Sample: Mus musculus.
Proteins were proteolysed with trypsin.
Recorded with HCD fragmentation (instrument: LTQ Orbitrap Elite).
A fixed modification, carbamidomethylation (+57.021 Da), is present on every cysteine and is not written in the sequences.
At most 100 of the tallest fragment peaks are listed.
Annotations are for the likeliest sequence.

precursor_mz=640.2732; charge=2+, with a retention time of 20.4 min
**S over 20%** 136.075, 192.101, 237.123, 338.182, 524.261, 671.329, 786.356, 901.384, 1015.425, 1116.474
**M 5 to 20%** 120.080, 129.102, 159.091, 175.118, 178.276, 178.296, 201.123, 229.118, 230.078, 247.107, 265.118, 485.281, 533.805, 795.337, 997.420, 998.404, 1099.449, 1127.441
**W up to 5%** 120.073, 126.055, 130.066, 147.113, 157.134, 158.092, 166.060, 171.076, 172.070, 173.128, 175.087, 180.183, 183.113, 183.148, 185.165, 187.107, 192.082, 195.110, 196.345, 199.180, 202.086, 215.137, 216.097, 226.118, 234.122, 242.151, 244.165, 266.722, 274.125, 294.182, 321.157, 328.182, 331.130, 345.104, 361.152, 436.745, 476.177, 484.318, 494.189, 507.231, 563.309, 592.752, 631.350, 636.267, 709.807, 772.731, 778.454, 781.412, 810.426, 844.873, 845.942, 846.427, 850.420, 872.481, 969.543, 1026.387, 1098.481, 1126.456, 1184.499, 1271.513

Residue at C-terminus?
Arginine (R)

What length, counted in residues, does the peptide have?
9 residues.

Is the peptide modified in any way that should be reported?
No, there is none to report.

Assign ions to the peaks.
[(120.080, "F immonium"), (136.075, "Y immonium"), (158.092, "y(1)-NH3"), (159.091, "W immonium"), (175.118, "y(1)"), (216.097, "TN internal"), (230.078, "ND internal"), (237.123, "a(2)"), (247.107, "b(2)-H2O"), (265.118, "b(2)"), (321.157, "y(2)-NH3"), (338.182, "y(2)"), (345.104, "NDD internal"), (361.152, "b(3)-H2O"), (476.177, "b(4)-H2O"), (494.189, "b(4)"), (507.231, "y(3)-NH3"), (524.261, "y(3)"), (671.329, "y(4)"), (786.356, "y(5)"), (901.384, "y(6)"), (997.420, "y(7)-H2O"), (998.404, "y(7)-NH3"), (1015.425, "y(7)"), (1099.449, "y(8)-NH3"), (1116.474, "y(8)")]

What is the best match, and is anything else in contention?
YTNDDFWYR (0.99)

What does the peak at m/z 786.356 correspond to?
Assignment for m/z 786.356: y(5), i.e. the last 5 residues (DFWYR), charge 1+.

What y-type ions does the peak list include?
y1, y2, y3, y4, y5, y6, y7 and y8.